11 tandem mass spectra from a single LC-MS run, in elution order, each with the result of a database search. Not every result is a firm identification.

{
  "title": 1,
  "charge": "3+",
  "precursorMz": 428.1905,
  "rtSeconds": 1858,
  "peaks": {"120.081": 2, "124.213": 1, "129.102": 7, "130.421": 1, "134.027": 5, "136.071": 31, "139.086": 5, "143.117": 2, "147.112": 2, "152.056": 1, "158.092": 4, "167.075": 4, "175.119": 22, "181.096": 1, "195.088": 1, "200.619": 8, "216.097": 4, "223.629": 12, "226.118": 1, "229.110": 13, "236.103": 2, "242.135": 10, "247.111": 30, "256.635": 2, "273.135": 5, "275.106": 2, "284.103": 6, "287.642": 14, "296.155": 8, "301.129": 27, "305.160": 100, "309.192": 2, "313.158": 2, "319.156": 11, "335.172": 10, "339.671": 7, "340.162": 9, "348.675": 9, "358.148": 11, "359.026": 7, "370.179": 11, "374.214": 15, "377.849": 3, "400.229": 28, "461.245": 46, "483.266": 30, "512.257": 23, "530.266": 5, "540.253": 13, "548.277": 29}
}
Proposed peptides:
1. YHGLS[Phospho]PSSQAR [99%]
Fragment annotation: y1-NH3 at 158.092, y1 at 175.119, a2 at 273.135, b2 at 301.129, b6-H3PO4++ at 319.156, b3 at 358.148, y3 at 374.214, y4 at 461.245, y5-H2O at 530.266, b5-H3PO4 at 540.253, y5 at 548.277

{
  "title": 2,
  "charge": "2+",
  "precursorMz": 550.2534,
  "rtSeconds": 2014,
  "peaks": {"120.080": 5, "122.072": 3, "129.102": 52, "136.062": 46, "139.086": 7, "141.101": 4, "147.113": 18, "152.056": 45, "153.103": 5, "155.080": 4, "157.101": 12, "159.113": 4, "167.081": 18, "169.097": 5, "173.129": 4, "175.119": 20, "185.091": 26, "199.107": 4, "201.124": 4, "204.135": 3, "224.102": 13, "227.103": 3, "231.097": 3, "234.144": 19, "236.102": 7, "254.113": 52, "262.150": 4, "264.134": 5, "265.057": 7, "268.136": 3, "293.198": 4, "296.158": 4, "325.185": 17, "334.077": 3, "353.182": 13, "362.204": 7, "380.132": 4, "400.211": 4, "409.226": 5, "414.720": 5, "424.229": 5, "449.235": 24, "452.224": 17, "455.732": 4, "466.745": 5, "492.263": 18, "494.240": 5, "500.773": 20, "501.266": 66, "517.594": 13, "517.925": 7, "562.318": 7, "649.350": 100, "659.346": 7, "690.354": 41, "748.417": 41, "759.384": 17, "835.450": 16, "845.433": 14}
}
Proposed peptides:
1. S[Phospho]PSVSLSQSK [99%]
Fragment annotation: y1-H2O at 129.102, y1 at 147.113, b2-H3PO4 at 167.081, int SL-CO at 173.129, int PS at 185.091, int SL at 201.124, y2 at 234.144, b3-H3PO4 at 254.113, b2 at 265.057, b3-H2O at 334.077, b4-H3PO4 at 353.182, y3 at 362.204, y8-H2O++ at 409.226, y4 at 449.235, parent-H3PO4++ at 501.266, y5 at 562.318, y6 at 649.350, y7 at 748.417, y8 at 835.450

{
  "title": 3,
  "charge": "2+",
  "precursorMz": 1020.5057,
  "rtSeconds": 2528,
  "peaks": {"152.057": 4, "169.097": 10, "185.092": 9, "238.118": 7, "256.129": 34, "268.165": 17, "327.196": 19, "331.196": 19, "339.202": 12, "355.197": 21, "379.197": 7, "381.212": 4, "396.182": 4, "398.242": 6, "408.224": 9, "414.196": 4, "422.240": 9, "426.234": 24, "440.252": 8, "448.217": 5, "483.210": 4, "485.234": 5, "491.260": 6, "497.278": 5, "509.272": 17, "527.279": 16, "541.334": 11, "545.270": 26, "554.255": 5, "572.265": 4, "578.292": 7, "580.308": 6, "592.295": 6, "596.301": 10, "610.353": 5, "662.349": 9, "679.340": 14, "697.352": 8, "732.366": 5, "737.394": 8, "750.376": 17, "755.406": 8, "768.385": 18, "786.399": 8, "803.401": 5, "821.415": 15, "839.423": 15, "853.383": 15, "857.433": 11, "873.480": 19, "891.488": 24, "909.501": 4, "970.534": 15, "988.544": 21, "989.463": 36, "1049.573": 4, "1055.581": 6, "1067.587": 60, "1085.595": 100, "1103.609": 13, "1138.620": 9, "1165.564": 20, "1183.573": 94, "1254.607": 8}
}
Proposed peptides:
1. SPAVATSTAAPPPPSS[Phospho]PLPSK [90%]
2. SPAVATSTAAPPPPS[Phospho]SPLPSK [5%]
Same sequence; the site is what is uncertain.
Fragment annotation, assuming the first: int PA at 169.097, b2 at 185.092, b3-H2O at 238.118, b3 at 256.129, int PAV at 268.165, y3 at 331.196, int PAVA at 339.202, b4 at 355.197, int PPPS at 379.197, a5 at 398.242, b5-H2O at 408.224, b5 at 426.234, int PAVAT at 440.252, b6-H2O at 509.272, b6 at 527.279, y5 at 541.334, y11++ at 592.295, b7-H2O at 596.301, y6-H3PO4 at 610.353, b8-H2O at 697.352, b9-H2O at 768.385, b9 at 786.399, b10-H2O at 839.423, b10 at 857.433, y9-H3PO4 at 891.488, y10-H3PO4 at 988.544, y9 at 989.463, y11-H3PO4 at 1085.595, y11-H2O at 1165.564, y11 at 1183.573, y12 at 1254.607

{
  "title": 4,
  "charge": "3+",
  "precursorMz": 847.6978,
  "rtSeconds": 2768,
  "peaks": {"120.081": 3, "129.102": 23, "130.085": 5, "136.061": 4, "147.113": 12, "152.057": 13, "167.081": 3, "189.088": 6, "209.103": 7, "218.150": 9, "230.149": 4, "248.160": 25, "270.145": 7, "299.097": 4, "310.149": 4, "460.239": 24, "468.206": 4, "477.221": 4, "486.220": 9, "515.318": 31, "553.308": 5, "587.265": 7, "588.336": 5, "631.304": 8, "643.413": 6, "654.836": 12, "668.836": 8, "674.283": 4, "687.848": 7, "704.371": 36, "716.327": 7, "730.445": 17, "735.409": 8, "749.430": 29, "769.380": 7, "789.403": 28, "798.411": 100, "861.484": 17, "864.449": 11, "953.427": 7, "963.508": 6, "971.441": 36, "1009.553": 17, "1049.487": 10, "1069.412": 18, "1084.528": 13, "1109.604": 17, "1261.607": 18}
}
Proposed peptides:
1. RVIS[Phospho]DSESDIGGS[Phospho]DVEFKPDTK [70%]
2. RVISDS[Phospho]ESDIGGS[Phospho]DVEFKPDTK [20%]
Same sequence; the site is what is uncertain.
Fragment annotation, assuming the first: b2-NH3++ at 120.081, y1-H2O at 129.102, y1-NH3 at 130.085, y1 at 147.113, y2-H2O at 230.149, y2 at 248.160, y4 at 460.239, b9-H3PO4++ at 486.220, b5-H3PO4 at 553.308, y5 at 588.336, y12-H3PO4++ at 631.304, y13-H3PO4++ at 687.848, y6 at 735.409, b7-H3PO4 at 769.380, y7 at 864.449, y8 at 963.508, b9-H3PO4 at 971.441, b9 at 1069.412, b10-H3PO4 at 1084.528, y12-H3PO4 at 1261.607

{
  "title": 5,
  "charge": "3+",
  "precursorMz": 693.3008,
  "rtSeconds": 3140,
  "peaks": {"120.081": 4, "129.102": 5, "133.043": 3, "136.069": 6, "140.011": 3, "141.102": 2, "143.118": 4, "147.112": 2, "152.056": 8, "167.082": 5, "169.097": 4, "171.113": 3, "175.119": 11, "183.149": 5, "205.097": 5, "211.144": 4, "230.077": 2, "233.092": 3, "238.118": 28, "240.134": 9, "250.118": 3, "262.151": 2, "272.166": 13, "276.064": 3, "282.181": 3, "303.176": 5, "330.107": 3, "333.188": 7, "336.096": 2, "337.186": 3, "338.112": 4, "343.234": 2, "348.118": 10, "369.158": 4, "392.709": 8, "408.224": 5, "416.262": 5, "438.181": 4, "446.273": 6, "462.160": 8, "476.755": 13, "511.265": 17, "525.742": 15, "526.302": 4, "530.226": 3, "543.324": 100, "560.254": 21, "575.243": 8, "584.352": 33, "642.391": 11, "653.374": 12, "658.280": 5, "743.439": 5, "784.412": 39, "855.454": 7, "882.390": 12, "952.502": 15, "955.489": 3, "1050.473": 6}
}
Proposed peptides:
1. S[Phospho]YDNLTTAC[Carbamidomethyl]DNTVPLASR [95%]
Fragment annotation: immonium C(cam) at 133.043, a1 at 140.011, y1 at 175.119, b2-H3PO4 at 233.092, y2 at 262.151, y5++ at 272.166, int PLA at 282.181, y3 at 333.188, b3-H3PO4 at 348.118, y4 at 446.273, b4-H3PO4 at 462.160, y5-NH3 at 526.302, y5 at 543.324, b5-H3PO4 at 575.243, y6 at 642.391, y7 at 743.439, y9-NH3 at 955.489

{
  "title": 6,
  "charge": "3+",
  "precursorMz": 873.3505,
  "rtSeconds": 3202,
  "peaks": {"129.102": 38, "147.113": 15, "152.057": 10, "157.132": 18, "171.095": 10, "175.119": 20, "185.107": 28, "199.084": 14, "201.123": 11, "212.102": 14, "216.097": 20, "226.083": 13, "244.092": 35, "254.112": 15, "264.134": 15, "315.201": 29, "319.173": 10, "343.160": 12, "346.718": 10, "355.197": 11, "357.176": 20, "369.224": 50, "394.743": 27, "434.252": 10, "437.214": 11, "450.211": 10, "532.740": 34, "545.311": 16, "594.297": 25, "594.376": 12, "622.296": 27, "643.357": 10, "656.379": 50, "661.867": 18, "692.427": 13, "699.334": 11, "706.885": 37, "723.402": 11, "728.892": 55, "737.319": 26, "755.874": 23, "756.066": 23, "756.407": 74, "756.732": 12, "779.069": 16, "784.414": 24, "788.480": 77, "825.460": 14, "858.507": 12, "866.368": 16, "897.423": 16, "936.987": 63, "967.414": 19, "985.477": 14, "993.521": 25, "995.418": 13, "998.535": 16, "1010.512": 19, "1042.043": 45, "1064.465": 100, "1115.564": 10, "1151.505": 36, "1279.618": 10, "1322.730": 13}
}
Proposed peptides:
1. SLS[Phospho]KSDS[Phospho]DLLTC[Carbamidomethyl]SPTEDATMGSR [30%]
2. SLSKS[Phospho]DS[Phospho]DLLTC[Carbamidomethyl]SPTEDATMGSR [25%]
3. SLS[Phospho]KS[Phospho]DSDLLTC[Carbamidomethyl]SPTEDATMGSR [20%]
4. S[Phospho]LSKSDS[Phospho]DLLTC[Carbamidomethyl]SPTEDATMGSR [5%]
5. something unlisted [20%]
Same sequence; the site is what is uncertain.
Fragment annotation, assuming the first: y1 at 175.119, b2 at 201.123, y3 at 319.173, y4 at 450.211, y10++ at 532.740, y6 at 622.296, y7 at 737.319, y8 at 866.368, y9 at 967.414, b9-H3PO4 at 995.418, y10 at 1064.465, y11 at 1151.505

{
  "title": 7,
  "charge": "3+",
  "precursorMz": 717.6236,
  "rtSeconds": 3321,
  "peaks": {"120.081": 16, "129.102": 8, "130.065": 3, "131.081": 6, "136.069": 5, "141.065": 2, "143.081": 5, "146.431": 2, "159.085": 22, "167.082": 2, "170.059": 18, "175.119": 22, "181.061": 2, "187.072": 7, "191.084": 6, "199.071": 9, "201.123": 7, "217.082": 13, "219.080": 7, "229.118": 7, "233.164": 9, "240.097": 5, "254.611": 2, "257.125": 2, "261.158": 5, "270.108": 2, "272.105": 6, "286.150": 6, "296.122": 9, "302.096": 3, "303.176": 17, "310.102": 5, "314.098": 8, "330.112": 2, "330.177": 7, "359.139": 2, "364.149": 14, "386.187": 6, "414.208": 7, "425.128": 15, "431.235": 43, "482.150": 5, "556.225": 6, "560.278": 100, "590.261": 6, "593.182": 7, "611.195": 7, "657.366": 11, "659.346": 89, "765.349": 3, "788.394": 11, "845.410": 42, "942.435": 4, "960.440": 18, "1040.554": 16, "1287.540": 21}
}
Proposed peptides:
1. ASMSEFLES[Phospho]EDGEVEQQR [60%]
2. AS[Phospho]MSEFLESEDGEVEQQR [25%]
3. ASMS[Phospho]EFLESEDGEVEQQR [10%]
Same sequence; the site is what is uncertain.
Fragment annotation, assuming the first: immonium F at 120.081, a2 at 131.081, b2-H2O at 141.065, y1 at 175.119, int GE at 187.072, int SM-CO at 191.084, int SE-H2O at 199.071, int EV-CO at 201.123, int SE at 217.082, int SM at 219.080, int EV at 229.118, int FL-CO at 233.164, int QQ at 257.125, int FL at 261.158, b3-H2O at 272.105, y2-NH3 at 286.150, int EDG at 302.096, y2 at 303.176, y5++ at 330.177, b4-H2O at 359.139, int SEF at 364.149, y6-NH3++ at 386.187, y3-NH3 at 414.208, y3 at 431.235, y4 at 560.278, y5 at 659.346, y6 at 788.394, y7 at 845.410, y8-H2O at 942.435, y8 at 960.440, y11-H3PO4 at 1287.540

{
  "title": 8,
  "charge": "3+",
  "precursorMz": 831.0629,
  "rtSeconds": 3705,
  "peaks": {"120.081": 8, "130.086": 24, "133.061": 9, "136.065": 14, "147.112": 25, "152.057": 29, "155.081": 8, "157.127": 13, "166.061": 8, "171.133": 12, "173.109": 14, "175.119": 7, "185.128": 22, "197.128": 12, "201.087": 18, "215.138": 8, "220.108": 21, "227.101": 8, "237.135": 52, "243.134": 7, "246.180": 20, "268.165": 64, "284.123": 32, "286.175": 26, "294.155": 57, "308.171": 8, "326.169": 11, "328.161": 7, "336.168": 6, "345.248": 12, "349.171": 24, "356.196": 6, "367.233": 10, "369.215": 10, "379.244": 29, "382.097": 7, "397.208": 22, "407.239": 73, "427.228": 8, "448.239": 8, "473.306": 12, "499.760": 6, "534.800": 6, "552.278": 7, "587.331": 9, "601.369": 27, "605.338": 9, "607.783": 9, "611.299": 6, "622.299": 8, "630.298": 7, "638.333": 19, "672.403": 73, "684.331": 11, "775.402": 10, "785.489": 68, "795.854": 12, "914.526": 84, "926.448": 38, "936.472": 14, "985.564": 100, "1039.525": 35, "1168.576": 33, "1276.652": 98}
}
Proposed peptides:
1. VHGLPTTS[Phospho]PSGM[Oxidation]NMAELAQQVVK [50%]
2. VHGLPTTSPS[Phospho]GMNM[Oxidation]AELAQQVVK [20%]
3. VHGLPTT[Phospho]SPSGM[Oxidation]NMAELAQQVVK [15%]
4. VHGLPTTSPS[Phospho]GM[Oxidation]NMAELAQQVVK [10%]
Same sequence; the site is what is uncertain.
Fragment annotation, assuming the first: y1-NH3 at 130.086, y1 at 147.112, int LA at 185.128, int AE at 201.087, int EL-CO at 215.138, b2 at 237.135, int EL at 243.134, y2 at 246.180, int GLP at 268.165, b3 at 294.155, int HGL at 308.171, int AQQ at 328.161, y3 at 345.248, a4 at 379.244, b4 at 407.239, int AQQV at 427.228, y4 at 473.306, b6-H2O at 587.331, y5 at 601.369, b6 at 605.338, y6 at 672.403, b8-H3PO4 at 775.402, y7 at 785.489, y8 at 914.526, y9 at 985.564

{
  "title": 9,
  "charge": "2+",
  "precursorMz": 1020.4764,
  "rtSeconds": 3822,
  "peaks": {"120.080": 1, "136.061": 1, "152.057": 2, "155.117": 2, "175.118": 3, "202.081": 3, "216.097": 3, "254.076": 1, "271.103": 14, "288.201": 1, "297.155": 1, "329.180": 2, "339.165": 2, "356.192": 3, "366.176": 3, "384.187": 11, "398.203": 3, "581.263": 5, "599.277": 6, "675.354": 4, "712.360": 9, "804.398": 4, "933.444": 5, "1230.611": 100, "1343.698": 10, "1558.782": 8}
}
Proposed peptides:
1. SNS[Phospho]ISQIPSLEEMQQLR [90%]
2. S[Phospho]NSISQIPSLEEMQQLR [5%]
Same sequence; the site is what is uncertain.
Fragment annotation, assuming the first: y1 at 175.118, b2 at 202.081, int SQ at 216.097, b3-H3PO4 at 271.103, y2 at 288.201, int ISQ at 329.180, b4-H3PO4 at 384.187, b6-H3PO4 at 599.277, y5 at 675.354, b7-H3PO4 at 712.360, y6 at 804.398, y7 at 933.444, y10 at 1230.611, y11 at 1343.698, y13 at 1558.782

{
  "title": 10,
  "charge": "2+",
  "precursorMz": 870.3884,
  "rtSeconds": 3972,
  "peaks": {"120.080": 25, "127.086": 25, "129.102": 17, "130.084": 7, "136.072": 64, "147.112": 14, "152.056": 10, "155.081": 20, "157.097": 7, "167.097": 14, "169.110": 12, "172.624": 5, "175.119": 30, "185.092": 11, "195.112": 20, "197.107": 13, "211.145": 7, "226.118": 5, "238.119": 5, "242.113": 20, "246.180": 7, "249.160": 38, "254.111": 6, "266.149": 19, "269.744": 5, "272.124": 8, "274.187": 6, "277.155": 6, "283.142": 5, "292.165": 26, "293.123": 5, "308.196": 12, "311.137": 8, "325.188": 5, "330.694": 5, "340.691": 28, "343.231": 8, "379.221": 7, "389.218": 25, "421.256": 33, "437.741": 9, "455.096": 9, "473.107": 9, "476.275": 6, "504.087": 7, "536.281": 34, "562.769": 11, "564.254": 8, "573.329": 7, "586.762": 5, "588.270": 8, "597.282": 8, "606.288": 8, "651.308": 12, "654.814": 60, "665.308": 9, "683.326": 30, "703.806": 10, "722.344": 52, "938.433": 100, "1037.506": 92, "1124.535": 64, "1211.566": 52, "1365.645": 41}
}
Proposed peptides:
1. LYGPSSVS[Phospho]FADDFVR [99%]
Fragment annotation: immonium F at 120.080, int GP-CO at 127.086, int GP at 155.081, int PS-CO at 157.097, y1 at 175.119, int PS at 185.092, int GPS at 242.113, a2 at 249.160, int PSS-H2O at 254.111, int PSS at 272.124, y2 at 274.187, b2 at 277.155, y3 at 421.256, y4 at 536.281, y10-H3PO4++ at 562.769, y11-H3PO4++ at 606.288, y5 at 651.308, y12-H3PO4++ at 654.814, y13-H3PO4++ at 683.326, y12++ at 703.806, y6 at 722.344, y8-H3PO4 at 938.433, y9-H3PO4 at 1037.506, y10-H3PO4 at 1124.535, y11-H3PO4 at 1211.566, y13-H3PO4 at 1365.645

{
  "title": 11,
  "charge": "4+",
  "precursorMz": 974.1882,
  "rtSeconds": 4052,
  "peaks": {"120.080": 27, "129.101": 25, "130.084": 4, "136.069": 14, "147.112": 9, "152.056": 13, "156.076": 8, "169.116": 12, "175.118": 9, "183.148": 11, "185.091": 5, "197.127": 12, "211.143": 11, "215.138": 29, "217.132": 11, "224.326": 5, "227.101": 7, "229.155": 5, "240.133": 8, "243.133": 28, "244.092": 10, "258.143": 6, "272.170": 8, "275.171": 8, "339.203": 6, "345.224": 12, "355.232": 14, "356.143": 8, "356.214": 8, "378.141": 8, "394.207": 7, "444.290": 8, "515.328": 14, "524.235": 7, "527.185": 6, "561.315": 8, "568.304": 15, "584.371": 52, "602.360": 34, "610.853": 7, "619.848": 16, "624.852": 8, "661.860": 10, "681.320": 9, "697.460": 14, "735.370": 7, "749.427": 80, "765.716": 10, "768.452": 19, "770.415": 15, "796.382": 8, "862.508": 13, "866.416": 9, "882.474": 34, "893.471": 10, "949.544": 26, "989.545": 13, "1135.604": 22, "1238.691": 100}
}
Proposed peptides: unidentified

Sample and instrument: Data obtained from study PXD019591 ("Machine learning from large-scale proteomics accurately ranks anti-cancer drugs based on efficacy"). Organism: Homo sapiens. Sample details: material: cancer cell line. Proteolytic enzyme: trypsin. MS instrument: Q Exactive Plus.